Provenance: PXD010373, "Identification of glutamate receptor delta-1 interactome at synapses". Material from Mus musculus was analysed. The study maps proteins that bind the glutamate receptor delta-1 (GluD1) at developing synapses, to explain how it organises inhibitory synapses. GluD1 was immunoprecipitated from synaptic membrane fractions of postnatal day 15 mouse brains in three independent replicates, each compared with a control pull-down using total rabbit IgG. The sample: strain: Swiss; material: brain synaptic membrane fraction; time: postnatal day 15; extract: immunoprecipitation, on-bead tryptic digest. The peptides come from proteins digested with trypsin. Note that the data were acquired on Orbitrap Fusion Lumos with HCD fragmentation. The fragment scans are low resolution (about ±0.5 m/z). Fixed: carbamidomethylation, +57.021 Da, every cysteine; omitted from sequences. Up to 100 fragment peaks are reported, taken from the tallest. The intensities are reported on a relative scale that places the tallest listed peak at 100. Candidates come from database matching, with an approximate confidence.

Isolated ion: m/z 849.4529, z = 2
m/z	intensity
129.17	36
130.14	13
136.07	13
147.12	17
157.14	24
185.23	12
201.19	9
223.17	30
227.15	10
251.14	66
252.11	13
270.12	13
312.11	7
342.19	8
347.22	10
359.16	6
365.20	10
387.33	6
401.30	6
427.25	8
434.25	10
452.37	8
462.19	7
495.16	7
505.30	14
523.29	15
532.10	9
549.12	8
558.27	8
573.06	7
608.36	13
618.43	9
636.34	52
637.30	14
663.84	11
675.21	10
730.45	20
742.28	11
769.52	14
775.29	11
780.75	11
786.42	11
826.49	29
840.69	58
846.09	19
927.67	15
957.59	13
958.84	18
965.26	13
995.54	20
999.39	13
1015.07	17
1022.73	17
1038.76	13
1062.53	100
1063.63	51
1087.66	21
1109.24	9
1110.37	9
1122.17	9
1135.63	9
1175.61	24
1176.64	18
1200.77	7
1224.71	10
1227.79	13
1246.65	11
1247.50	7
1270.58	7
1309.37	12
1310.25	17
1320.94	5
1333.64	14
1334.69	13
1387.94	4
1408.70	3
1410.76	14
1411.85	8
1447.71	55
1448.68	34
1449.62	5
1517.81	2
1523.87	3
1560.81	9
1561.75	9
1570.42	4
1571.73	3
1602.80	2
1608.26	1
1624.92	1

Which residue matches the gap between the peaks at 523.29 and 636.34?
The peaks are 113.05 apart, matching leucine or isoleucine (L/I) with residue mass 113.08.

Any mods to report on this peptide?
Nope.

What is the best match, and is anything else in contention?
* HLNSALPQEFATLTR (confidence 99%)

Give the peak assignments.
y9+ at 1062.53, b2+ at 251.14, prec-H2O++ at 840.69, y13+ at 1447.71, b6+ at 636.34, y9+ isotope at 1063.63, y13+ isotope at 1448.68, a2+ at 223.17, y1-H2O+ at 157.14, y10+ at 1175.61, y10+ isotope at 1176.64, b5+ at 523.29, b5-H2O+ at 505.30, b6+ isotope at 637.30, y12+ at 1333.64, y12+ isotope at 1334.69, a6+ at 608.36, y11+ at 1246.65, b4-H2O+ at 434.25, b3-H2O+ at 347.22, b3+ at 365.20, y14+ at 1560.81, b6-H2O+ at 618.43, y14+ isotope at 1561.75, b4+ at 452.37, y11+ isotope at 1247.50, a5+ at 495.16, b14+ at 1523.87

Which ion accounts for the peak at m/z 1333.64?
m/z 1333.64 is identified as y12+, representing the last 12 residues (SALPQEFATLTR), charge 1+.

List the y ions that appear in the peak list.
y9, y10, y11, y12, y13 and y14.

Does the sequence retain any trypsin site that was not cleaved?
No missed sites.

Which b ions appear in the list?
b2, b3, b4, b5, b6 and b14.